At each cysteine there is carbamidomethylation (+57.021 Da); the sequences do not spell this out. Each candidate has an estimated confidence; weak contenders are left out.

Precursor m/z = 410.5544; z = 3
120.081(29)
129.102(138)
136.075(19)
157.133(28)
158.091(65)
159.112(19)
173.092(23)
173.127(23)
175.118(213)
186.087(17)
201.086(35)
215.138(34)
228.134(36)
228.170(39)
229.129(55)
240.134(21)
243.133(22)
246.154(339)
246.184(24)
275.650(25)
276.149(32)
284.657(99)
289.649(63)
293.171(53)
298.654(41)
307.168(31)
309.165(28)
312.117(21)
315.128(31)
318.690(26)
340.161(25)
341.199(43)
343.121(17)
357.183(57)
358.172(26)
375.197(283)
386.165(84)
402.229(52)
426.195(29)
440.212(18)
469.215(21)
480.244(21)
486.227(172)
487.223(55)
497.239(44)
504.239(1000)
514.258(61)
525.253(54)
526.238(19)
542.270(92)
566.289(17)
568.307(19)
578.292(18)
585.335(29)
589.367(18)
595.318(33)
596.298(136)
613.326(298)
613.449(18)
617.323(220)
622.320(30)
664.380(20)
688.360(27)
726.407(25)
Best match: VKAENALEEAR (0.98)
Modifications: none | Formula: C51H88N16O19 | Monoisotopic mass: 1228.6412 Da | Precursor error: +0.2 ppm | Matched intensity: 71% | From protein: Spindle-defective protein 5 (spd-5, P91349) | Residues: 806-816 | Taxon: Caenorhabditis elegans | Neutral mass: 1228.641 Da | Residues whose order the peaks leave open: V1-K2, A3-N5
Fragment assignments: {"y1": 175.118, "y2": 246.154, "y3": 375.197, "y4": 504.239, "y5": 617.323, "y5²⁺": 309.165, "y6": 688.360, "b2": 228.170, "b6": 613.326, "b6²⁺": 307.168, "b7": 726.407, "y1-NH3": 158.091, "y2-NH3": 229.129, "y3-H2O": 357.183, "y3-NH3": 358.172, "y4-H2O": 486.227, "b6-H2O": 595.318, "b6-NH3": 596.298, "b6-NH3²⁺": 298.654, "a6": 585.335, "int(AE-CO)": 173.092, "int(NA)": 186.087, "int(AE)": 201.086, "int(LE-CO)": 215.138, "int(LE)": 243.133, "int(AEN)": 315.128, "int(AENA)": 386.165}

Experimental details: The analysed material came from Caenorhabditis elegans. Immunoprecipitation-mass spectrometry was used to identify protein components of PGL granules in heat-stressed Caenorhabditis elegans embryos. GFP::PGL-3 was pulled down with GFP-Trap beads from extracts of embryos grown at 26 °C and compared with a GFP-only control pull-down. Sample conditions: material: embryos; treatment: heat stress (26 °C); extract: GFP-Trap immunoprecipitation. Digest: trypsin. Spectra from Orbitrap Exploris 480, fragmentation method HCD.